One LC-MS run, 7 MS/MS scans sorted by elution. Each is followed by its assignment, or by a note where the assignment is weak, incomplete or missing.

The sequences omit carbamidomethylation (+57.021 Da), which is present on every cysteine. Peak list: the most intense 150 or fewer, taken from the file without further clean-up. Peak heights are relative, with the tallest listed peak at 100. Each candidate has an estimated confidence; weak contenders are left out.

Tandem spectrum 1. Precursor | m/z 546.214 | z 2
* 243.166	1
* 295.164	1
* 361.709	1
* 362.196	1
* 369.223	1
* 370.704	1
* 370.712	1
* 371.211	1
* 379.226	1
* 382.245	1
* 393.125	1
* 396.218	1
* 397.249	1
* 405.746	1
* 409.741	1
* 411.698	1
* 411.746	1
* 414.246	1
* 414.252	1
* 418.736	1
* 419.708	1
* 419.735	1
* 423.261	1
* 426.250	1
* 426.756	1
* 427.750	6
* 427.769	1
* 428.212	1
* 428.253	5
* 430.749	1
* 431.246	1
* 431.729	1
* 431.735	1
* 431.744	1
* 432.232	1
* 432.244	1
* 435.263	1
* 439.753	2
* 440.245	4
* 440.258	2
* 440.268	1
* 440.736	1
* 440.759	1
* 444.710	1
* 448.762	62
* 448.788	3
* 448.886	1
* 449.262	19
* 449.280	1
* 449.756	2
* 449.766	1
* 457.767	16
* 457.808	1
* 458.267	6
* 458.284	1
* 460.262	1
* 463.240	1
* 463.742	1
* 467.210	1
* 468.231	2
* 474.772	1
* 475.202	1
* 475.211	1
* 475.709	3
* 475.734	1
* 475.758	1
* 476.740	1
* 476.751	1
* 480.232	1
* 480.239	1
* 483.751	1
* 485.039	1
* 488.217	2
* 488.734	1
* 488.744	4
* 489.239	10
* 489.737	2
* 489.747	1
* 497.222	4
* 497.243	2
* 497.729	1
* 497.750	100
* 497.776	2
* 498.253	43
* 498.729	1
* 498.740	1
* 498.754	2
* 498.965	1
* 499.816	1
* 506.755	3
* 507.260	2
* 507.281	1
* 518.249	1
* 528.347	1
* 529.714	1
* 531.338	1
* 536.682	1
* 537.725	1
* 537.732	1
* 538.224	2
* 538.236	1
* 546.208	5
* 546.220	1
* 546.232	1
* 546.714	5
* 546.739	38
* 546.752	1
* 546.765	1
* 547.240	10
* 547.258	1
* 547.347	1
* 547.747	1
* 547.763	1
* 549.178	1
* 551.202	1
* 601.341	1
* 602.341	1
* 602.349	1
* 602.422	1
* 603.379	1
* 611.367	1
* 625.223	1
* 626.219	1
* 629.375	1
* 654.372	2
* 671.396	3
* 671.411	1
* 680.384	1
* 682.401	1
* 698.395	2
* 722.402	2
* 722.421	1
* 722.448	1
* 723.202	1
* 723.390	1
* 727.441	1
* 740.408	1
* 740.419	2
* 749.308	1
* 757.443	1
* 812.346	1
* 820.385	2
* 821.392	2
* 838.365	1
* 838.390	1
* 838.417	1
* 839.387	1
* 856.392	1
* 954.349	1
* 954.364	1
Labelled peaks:
369.223: y3 +PPR
954.364: y8
723.202: b6
856.392: y8-H3PO4
625.223: b6-H3PO4
497.222: p-H3PO4++
546.208: p++
546.714: p++ isotope
Hits:
1) HDS[Phospho]DTSPPR 0.35
2) HDSDTS[Phospho]PPR 0.20
Too few site-determining ions to place the modification firmly.

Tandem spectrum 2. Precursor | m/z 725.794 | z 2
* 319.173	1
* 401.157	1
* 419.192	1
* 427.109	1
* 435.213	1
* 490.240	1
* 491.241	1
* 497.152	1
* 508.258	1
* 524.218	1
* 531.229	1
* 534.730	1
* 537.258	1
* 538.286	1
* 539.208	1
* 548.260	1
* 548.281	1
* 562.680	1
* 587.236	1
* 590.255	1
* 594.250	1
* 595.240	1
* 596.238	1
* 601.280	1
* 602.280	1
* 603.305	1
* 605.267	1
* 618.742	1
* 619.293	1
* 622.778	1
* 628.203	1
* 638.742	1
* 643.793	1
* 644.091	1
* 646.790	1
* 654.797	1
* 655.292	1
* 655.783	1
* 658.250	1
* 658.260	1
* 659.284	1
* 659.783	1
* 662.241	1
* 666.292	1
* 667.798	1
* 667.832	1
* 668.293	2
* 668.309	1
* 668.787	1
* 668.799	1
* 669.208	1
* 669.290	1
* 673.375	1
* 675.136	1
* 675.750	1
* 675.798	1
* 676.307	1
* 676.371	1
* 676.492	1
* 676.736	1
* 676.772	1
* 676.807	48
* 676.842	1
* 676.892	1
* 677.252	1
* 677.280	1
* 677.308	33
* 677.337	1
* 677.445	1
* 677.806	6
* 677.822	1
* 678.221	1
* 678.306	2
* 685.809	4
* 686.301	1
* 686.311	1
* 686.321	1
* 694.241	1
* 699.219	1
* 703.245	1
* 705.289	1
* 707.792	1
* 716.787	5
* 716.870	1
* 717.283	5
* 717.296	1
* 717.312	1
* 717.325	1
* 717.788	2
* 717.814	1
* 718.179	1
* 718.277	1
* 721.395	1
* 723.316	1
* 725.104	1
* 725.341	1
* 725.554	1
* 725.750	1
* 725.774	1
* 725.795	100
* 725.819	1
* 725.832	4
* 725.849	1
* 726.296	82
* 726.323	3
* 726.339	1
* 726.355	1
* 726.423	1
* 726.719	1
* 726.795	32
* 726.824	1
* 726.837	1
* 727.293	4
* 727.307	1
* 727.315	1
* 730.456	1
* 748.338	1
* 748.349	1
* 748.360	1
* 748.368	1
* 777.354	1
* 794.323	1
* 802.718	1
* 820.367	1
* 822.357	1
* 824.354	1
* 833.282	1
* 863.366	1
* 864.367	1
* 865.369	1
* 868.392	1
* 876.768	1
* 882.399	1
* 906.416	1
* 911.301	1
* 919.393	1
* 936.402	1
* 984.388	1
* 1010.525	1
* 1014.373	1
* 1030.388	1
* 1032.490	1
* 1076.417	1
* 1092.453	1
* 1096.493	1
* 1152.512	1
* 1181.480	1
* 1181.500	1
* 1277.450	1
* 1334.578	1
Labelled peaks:
548.260: y4
619.293: y5 +A
748.338: y6 +E
863.366: y7 +D
703.245: b5
638.742: b10++
531.229: y4-NH3
1277.450: y10-NH3
490.240: b4-H3PO4
605.267: b5-H3PO4
919.393: b8-H3PO4
676.807: p-H3PO4++
716.787: p-H2O++
725.795: p++
717.283: p-H2O++ isotope
864.367: y7 isotope
865.369: y7 2nd isotope
Hits:
1) RTYS[Phospho]DEANQMR 0.65
2) RT[Phospho]YSDEANQMR 0.30
Too few site-determining ions to place the modification firmly.

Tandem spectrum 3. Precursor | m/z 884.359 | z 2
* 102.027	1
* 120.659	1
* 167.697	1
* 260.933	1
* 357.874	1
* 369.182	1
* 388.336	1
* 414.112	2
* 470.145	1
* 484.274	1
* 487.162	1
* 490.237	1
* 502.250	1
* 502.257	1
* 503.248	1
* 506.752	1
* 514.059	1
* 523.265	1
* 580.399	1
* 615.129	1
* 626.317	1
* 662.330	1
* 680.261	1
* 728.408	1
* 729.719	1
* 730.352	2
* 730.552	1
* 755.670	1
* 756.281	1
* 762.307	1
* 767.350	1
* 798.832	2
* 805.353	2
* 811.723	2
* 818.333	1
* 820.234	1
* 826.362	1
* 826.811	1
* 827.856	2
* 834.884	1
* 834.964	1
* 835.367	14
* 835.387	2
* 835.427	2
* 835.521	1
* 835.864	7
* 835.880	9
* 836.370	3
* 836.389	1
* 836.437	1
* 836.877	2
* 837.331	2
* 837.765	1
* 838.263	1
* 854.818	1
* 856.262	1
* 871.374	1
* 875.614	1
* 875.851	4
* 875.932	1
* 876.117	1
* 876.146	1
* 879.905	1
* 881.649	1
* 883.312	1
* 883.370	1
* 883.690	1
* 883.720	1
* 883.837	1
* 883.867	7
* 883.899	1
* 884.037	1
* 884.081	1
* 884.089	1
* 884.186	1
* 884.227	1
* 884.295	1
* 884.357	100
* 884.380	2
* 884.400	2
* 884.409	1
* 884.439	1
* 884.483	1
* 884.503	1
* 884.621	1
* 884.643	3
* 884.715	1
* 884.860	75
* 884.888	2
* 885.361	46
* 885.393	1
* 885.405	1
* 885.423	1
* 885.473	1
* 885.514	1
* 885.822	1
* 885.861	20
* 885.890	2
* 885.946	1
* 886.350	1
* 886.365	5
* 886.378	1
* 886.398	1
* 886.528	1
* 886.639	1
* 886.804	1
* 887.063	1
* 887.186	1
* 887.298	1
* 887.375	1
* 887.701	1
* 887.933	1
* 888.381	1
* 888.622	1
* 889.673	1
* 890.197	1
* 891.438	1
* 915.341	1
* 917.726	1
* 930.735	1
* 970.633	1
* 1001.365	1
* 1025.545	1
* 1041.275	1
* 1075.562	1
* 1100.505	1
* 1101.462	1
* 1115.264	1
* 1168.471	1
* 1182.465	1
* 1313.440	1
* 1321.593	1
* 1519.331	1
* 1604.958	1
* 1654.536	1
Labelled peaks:
502.250: y4
1001.365: y8
490.237: b4
767.350: b6 +YN
1168.471: b10-H3PO4
762.307: b13-H3PO4++
835.367: p-H3PO4++
875.851: p-NH3++
884.357: p++
Hits:
1) RFGEYNSNMS[Phospho]PEEK 0.70
2) RFGEYNS[Phospho]NMSPEEK 0.20
Too few site-determining ions to place the modification firmly.

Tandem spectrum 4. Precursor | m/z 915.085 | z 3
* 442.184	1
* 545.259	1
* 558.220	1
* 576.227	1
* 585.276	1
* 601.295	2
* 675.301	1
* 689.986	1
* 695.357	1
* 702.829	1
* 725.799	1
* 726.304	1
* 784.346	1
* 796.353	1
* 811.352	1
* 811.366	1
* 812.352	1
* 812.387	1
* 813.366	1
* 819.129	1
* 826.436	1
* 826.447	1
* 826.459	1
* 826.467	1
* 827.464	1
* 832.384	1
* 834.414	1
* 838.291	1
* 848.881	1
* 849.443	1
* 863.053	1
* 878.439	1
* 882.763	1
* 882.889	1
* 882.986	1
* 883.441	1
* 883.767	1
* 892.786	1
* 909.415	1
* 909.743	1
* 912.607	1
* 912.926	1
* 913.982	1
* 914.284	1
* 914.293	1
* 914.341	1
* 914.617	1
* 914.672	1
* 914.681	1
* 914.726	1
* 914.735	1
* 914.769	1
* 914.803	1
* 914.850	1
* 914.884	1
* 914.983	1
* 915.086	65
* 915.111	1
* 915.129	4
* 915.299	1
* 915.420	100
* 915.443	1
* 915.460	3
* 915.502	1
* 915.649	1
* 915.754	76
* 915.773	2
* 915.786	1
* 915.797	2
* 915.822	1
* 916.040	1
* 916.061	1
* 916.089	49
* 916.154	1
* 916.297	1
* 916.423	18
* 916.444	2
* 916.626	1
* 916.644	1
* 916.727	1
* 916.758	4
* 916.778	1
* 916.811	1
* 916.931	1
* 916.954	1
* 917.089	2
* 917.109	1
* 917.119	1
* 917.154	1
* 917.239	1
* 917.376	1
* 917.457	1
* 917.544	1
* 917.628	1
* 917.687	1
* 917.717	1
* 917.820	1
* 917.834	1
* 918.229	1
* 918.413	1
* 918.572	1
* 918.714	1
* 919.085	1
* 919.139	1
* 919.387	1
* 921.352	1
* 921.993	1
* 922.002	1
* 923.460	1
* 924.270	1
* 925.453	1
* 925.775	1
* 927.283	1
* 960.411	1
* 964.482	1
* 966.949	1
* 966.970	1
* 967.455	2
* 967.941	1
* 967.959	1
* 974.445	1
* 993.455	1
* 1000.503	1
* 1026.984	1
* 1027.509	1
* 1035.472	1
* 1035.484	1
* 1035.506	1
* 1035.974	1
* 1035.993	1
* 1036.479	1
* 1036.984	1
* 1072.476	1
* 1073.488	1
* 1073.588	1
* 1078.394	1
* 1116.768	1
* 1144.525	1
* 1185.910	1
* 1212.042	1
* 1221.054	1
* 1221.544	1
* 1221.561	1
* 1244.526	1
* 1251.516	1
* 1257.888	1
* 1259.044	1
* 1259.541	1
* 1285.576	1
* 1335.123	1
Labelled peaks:
601.295: y5
826.447: y7 +PK
993.455: y8 +S[Phospho]
882.889: y15++
918.413: y16++ +A
966.949: y17++ +P
1035.472: y18++ +H
863.053: y23+++
811.352: b8
702.829: b14++
832.384: b16++ +QM
725.799: y12-NH3++
1026.984: y18-NH3++
1221.054: y22-NH3++
1285.576: y23-NH3++
1335.123: y24-NH3++
442.184: b5-H2O
1212.042: b23-NH3++
909.415: p-NH3+++
726.304: y12-NH3++ isotope
812.352: b8 isotope
909.743: p-NH3+++ isotope
967.455: y17++ isotope
967.959: y17++ 2nd isotope
1035.974: y18++ isotope
1036.479: y18++ 2nd isotope
1036.984: y18++ 3rd isotope
1221.561: y22-NH3++ isotope
Hits:
1) GVESSDVHPAPTVQQMSS[Phospho]PKPAEER 0.65
2) GVESSDVHPAPTVQQMS[Phospho]SPKPAEER 0.15
3) GVESSDVHPAPT[Phospho]VQQMSSPKPAEER 0.10
Too few site-determining ions to place the modification firmly.

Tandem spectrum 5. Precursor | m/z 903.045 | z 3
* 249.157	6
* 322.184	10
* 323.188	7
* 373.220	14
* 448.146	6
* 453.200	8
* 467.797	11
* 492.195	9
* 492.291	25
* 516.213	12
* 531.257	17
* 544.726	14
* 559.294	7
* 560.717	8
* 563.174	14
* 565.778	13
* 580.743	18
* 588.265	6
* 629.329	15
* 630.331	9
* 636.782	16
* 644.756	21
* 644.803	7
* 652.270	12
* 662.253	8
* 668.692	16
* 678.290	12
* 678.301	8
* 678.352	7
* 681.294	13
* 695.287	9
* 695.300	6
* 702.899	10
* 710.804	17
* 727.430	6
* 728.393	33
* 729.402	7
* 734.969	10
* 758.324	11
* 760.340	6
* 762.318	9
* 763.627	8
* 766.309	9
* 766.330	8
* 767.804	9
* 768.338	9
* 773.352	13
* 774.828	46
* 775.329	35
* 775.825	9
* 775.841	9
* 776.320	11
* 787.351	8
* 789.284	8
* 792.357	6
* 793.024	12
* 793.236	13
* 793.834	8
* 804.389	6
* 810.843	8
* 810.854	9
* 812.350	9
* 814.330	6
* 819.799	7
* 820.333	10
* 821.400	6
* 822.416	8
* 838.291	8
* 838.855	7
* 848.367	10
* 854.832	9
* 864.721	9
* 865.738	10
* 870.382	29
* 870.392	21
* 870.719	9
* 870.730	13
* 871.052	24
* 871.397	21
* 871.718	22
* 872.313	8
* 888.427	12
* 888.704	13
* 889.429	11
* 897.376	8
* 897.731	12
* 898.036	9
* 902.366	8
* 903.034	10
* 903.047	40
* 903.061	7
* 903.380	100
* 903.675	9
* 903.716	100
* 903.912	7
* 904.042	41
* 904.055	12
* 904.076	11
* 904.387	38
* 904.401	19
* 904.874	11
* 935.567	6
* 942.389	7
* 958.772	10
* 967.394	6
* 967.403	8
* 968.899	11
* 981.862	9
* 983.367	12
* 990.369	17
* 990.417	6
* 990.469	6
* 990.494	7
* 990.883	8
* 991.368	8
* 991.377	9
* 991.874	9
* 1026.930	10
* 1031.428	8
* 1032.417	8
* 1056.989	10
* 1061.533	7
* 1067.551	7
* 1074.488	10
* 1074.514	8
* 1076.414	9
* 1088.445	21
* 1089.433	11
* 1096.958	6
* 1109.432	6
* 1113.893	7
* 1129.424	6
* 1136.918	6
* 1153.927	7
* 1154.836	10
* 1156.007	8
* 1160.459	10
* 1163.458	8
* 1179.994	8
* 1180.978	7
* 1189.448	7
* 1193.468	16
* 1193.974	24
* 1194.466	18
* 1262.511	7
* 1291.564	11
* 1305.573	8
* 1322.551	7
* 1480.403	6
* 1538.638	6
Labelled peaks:
322.184: y2 +FR
492.291: y4 +GI
678.352: y6 +GE
1031.428: y9 +ES[Phospho]G
516.213: y9++
1088.445: y10 +G
544.726: y10++
644.756: y12++ +EA
990.369: y18++
629.329: b6
728.393: b7 +V
888.427: b8 +C
1074.488: b10 +GE
588.265: b11++ +T
774.828: b14++ +DEE
838.855: b16++ +AG
1136.918: b22++
1193.468: b23++ +I
804.389: y8-H3PO4
990.469: y10-H3PO4
531.257: y11-H3PO4++
768.338: y15-H3PO4++
981.862: y18-NH3++
636.782: b12-H2O++
766.309: b14-NH3++
870.382: p-H3PO4+++
897.376: p-NH3+++
903.047: p+++
448.146: int. CGET
630.331: b6 isotope
729.402: b7 isotope
775.329: b14++ isotope
775.825: b14++ 2nd isotope
776.320: b14++ 3rd isotope
870.719: p-H3PO4+++ isotope
871.052: p-H3PO4+++ 2nd isotope
889.429: b8 isotope
903.380: p+++ isotope
903.716: p+++ 2nd isotope
904.055: p+++ 3rd isotope
1193.974: b23++ isotope
1194.466: b23++ 2nd isotope
Hits:
1) KQETAAVCGETDEEAGES[Phospho]GGEGIFR 0.90
PTMs: phosphorylation on S18 | Molecular formula: C106H168N31O48PS | Theoretical neutral mass: 2706.1116 Da | Residues whose order the peaks leave open: K1-A6, G9-E10, D12-E13, E17-G19, G20-E21, F24-R25

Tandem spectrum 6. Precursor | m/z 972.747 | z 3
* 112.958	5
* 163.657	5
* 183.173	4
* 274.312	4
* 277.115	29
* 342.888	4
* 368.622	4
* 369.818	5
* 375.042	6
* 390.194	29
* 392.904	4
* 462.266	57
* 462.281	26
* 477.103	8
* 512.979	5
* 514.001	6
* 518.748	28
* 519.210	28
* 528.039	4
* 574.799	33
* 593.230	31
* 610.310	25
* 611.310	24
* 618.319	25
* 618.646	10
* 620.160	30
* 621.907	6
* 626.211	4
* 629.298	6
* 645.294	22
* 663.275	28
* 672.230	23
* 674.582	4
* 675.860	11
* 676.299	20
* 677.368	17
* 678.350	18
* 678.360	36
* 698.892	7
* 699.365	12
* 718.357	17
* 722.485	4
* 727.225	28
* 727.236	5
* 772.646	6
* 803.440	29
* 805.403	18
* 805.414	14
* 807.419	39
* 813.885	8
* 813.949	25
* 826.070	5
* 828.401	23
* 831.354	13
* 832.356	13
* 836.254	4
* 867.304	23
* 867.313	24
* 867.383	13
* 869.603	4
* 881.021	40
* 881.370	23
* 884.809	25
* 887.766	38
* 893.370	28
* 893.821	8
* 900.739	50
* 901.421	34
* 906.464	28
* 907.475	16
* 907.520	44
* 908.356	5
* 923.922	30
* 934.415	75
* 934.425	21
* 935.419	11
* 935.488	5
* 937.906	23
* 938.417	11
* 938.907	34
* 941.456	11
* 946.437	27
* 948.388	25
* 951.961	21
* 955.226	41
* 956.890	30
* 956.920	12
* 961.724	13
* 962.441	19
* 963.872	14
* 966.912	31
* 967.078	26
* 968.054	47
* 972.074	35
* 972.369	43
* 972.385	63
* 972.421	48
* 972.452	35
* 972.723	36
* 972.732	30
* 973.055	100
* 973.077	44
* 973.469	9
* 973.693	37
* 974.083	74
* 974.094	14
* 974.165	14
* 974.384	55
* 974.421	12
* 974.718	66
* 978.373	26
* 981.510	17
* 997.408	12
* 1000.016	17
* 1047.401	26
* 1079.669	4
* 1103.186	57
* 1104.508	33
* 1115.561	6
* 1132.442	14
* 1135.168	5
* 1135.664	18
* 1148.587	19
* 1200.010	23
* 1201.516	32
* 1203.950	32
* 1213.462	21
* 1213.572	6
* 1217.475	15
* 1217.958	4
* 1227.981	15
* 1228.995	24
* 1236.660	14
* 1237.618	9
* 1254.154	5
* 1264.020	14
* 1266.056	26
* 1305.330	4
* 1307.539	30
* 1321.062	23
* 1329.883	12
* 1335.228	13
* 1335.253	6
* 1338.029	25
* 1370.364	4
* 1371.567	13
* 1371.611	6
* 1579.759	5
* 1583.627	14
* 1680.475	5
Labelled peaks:
462.266: y4
677.368: y6 +SQ
805.414: y7 +Q
906.464: y8 +T
1148.587: y10 +LE
574.799: y10++
618.319: y11++ +S
937.906: y17++
1264.020: y23++
1307.539: y24++ +S
519.210: b5
831.354: b9-H3PO4
1583.627: b16-H3PO4
967.078: p-NH3+++
832.356: b9-H3PO4 isotope
907.475: y8 isotope
Hits:
1) SQSSEGVS[Phospho]SLSSS[Phospho]PSNSLETQSQSLSR 0.10
2) S[Phospho]QSSEGVSSLSSS[Phospho]PSNSLETQSQSLSR 0.05
3) SQSSEGVS[Phospho]SLSSSPSNS[Phospho]LETQSQSLSR 0.05
4) SQSSEGVSSLSSS[Phospho]PSNS[Phospho]LETQSQSLSR 0.05
Too few site-determining ions to place the modification firmly.

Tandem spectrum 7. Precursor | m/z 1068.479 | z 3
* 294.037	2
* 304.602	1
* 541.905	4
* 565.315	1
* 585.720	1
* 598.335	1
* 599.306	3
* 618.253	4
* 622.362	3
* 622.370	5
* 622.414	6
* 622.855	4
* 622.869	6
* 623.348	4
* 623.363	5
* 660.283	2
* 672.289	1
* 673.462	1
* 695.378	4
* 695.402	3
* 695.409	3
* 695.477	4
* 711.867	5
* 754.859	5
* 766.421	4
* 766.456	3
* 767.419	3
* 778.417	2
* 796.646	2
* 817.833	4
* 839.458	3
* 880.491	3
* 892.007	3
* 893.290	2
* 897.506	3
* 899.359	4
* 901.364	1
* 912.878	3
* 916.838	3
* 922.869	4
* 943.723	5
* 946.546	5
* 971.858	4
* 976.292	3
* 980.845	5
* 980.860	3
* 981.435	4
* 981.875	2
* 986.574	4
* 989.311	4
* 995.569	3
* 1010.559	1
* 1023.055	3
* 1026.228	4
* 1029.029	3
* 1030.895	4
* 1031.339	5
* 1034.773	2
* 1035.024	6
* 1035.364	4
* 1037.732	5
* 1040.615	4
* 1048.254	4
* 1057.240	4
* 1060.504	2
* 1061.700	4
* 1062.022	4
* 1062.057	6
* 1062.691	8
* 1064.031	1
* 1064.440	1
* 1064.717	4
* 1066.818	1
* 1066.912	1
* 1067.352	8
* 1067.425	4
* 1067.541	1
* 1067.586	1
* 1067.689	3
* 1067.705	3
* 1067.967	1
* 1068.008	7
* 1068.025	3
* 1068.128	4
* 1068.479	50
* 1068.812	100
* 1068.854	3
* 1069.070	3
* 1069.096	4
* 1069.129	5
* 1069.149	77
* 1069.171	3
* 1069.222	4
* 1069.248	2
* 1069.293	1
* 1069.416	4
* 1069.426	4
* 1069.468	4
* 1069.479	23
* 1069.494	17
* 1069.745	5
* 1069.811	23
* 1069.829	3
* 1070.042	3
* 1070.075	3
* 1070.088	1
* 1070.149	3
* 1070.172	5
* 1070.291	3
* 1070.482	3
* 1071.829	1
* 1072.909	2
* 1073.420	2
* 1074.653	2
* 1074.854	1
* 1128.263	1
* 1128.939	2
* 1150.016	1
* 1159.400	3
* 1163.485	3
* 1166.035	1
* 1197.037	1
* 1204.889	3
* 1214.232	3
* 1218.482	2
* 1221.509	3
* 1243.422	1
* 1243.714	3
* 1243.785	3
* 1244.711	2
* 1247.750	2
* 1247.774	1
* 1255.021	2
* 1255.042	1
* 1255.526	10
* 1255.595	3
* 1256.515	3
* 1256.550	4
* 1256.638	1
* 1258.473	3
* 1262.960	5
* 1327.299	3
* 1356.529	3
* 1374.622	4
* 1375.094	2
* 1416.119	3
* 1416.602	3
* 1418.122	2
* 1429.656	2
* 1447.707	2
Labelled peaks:
598.335: y6
695.378: y7 +P
766.421: y8 +A
1243.714: y13
622.362: y13++
1418.122: y27++
980.860: b18++
1255.021: b24++
1416.119: b28++
565.315: y12-NH3++
971.858: b18-H2O++
1068.479: p+++
767.419: y8 isotope
1068.812: p+++ isotope
1244.711: y13 isotope
Hits:
1) AEPAS[Phospho]PDS[Phospho]PKGSSETETEPPVALAPGPAPTR 0.15
2) AEPASPDS[Phospho]PKGSS[Phospho]ETETEPPVALAPGPAPTR 0.10
3) AEPASPDS[Phospho]PKGS[Phospho]SETETEPPVALAPGPAPTR 0.10
4) AEPASPDS[Phospho]PKGSSETET[Phospho]EPPVALAPGPAPTR 0.05
Too few site-determining ions to place the modification firmly.

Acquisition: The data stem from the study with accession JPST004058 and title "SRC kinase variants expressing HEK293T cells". Organism: Homo sapiens. The sample: strain: HEK293T; material: cell lysate; extract: TiO2 phosphopeptide enrichment; genotype: GFP only (control). Protein cleavage by trypsin.